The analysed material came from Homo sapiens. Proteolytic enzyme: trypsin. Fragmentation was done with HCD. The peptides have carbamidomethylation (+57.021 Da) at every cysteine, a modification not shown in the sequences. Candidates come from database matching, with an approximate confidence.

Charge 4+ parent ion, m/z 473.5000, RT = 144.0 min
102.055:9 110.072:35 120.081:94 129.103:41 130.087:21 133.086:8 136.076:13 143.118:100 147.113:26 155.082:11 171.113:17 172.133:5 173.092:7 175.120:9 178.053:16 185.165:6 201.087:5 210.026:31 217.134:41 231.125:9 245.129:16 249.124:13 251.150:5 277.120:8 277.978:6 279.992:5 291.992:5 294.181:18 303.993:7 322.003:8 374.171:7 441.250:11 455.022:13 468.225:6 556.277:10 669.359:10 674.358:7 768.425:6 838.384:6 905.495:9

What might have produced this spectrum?
GLPFEAENKHVIDFFK
Certainty: 99%

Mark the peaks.
102.055: Imm-E
110.072: Imm-H
120.081: Imm-F
129.103: y(1)-H2O
130.087: y(1)-NH3
143.118: a(2)
147.113: y(1)
171.113: b(2)
173.092: internal-EA-CO
201.087: internal-EA
217.134: internal-PF-CO
245.129: internal-PF
249.124: internal-FE-CO
277.120: internal-FE
294.181: y(2)
374.171: internal-PFE
441.250: y(3)
556.277: y(4)
669.359: y(5)
674.358: y(11)++
768.425: y(6)
905.495: y(7)

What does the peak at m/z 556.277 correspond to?
The ion y(4) gives the peak at m/z 556.277; it corresponds to the last 4 residues (DFFK), charge 1+.

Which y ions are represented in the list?
y1, y2, y3, y4, y5, y6, y7 and y11.

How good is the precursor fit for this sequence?
Theory gives m/z 473.4992; the error is then +1.7 ppm.